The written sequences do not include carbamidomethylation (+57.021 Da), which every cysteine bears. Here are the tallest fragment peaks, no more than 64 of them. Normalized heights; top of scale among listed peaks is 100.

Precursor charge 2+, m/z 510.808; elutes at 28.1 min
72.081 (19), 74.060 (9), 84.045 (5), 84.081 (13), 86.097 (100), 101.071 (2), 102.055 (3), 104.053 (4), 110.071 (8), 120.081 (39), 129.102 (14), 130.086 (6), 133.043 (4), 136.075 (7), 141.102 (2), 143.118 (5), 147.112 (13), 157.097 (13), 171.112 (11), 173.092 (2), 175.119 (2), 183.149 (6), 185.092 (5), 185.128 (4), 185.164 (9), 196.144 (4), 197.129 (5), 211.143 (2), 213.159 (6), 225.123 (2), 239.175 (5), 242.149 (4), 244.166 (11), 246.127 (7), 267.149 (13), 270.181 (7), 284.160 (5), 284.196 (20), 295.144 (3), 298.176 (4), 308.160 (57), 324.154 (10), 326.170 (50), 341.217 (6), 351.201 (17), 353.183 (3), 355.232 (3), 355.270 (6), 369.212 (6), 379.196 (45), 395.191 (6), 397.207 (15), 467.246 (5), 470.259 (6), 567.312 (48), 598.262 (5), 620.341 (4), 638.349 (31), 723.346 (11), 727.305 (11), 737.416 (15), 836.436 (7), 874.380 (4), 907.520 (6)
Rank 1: LGLVAPPEPK
Chance of being right: 99%
Monoisotopic mass: 1019.6015 Da
Matched intensity: 48%
Cleavages seen: 8 of 9
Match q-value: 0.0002
Protein's organism: Nezara viridula
Order not fixed by the main ion series: P7-E8
Peak identities:
72.081 19 imm V
74.060 9 n/a
84.045 5 imm E-H2O
84.081 13 imm K-NH3
86.097 100 imm L/I
101.071 2 n/a
102.055 3 imm E
104.053 4 n/a
110.071 8 n/a
120.081 39 n/a
129.102 14 y1-H2O+
130.086 6 y1-NH3+
133.043 4 n/a
136.075 7 n/a
141.102 2 n/a
143.118 5 a2+
147.112 13 y1+
157.097 13 n/a
171.112 11 b2+
173.092 2 n/a
175.119 2 n/a
183.149 6 n/a
185.092 5 n/a
185.128 4 n/a
185.164 9 n/a
196.144 4 n/a
197.129 5 n/a
211.143 2 n/a
213.159 6 n/a
225.123 2 n/a
239.175 5 n/a
242.149 4 n/a
244.166 11 y2+
246.127 7 n/a
267.149 13 n/a
270.181 7 GLV internal
284.160 5 y5++
284.196 20 b3+
295.144 3 n/a
298.176 4 n/a
308.160 57 n/a
324.154 10 PPE internal
326.170 50 n/a
341.217 6 GLVA internal
351.201 17 n/a
353.183 3 n/a
355.232 3 n/a
355.270 6 n/a
369.212 6 y7++
379.196 45 n/a
395.191 6 APPE internal
397.207 15 n/a
467.246 5 n/a
470.259 6 y4+
567.312 48 y5+
598.262 5 n/a
620.341 4 y6-H2O+
638.349 31 y6+
723.346 11 n/a
727.305 11 n/a
737.416 15 y7+
836.436 7 n/a
874.380 4 n/a
907.520 6 y9+

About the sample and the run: The sample material stems from Nezara viridula. Sample conditions: material: salivary glands; sex and stage: mature female; extract: soluble protein extract, trypsin digest. Proteins were cut into peptides with trypsin. Measured on Q Exactive Plus.